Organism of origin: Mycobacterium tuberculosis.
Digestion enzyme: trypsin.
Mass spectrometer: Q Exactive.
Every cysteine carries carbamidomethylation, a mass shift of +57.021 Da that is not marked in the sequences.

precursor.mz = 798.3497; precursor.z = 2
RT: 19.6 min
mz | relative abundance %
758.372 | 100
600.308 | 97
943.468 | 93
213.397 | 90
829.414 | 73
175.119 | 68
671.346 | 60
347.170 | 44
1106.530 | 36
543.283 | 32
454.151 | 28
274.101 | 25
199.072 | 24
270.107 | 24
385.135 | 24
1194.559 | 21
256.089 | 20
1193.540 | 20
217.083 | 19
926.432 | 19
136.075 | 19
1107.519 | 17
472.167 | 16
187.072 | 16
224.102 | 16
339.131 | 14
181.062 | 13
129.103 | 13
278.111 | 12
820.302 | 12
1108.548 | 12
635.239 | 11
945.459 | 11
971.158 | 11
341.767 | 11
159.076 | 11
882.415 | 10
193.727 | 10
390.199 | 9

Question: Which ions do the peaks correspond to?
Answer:
136.08 → Imm-Y
159.08 → internal SA
175.12 → y1
187.07 → internal AD
199.07 → b2-H2O
217.08 → b2
270.11 → b3-H2O
274.10 → internal SAD
278.11 → internal YN
347.17 → y3
385.14 → b4-H2O
472.17 → b5-H2O
543.28 → y5
600.31 → y6
635.24 → b6-H2O
671.35 → y7
758.37 → y8
820.30 → b8-H2O
829.41 → y9
926.43 → y10-NH3
943.47 → y10
1106.53 → y11
1193.54 → y12

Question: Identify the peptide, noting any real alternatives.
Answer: {"ESADSYNASAGPVGDR": "99%"}

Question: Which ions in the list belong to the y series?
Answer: y1, y3, y5, y6, y7, y8, y9, y10, y11 and y12.

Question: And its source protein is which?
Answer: Uncharacterized protein Rv1836c (Rv1836c, P9WLQ9), residues 175 to 190.

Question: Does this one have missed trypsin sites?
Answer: There are none.

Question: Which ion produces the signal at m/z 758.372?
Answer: The identity of the m/z 758.372 peak is y8: the last 8 residues (SAGPVGDR), charge 1+.